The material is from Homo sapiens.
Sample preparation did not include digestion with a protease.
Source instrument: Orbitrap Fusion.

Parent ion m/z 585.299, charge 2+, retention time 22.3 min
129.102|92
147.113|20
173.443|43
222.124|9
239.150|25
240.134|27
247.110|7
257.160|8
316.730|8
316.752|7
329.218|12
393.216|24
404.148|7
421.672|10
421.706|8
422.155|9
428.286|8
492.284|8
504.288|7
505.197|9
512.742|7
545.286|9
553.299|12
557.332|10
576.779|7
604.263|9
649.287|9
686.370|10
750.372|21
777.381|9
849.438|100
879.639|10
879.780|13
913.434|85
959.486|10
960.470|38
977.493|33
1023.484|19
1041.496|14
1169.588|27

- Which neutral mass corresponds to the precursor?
  From (m/z − 1.00728) × 2 we get 1168.583 Da.

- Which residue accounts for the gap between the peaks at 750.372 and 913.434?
  The two peaks differ by 163.062; this matches tyrosine (Y), residue mass 163.063.

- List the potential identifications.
  KQYEEVM[+15.9949]VK
ID confidence: 99%

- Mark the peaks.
  y1-H2O: 129.102
y1: 147.113
b2-H2O: 239.150
b2-NH3: 240.134
b2: 257.160
y3-CH4SO: 329.218
y3: 393.216
internal-YEE-H2O: 404.148
internal-YEE: 422.155
y4-CH4SO: 428.286
y4: 492.284
internal-EEVM[+15.9949]: 505.197
y8-NH3 2+: 512.742
precursor-CH4SO 2+: 553.299
y5-CH4SO: 557.332
precursor-NH3 2+: 576.779
y6-CH4SO: 686.370
y6: 750.372
b6: 777.381
y7-CH4SO: 849.438
y7: 913.434
b8-CH4SO: 959.486
y8-CH4SO: 977.493
b8: 1023.484
y8: 1041.496
precursor: 1169.588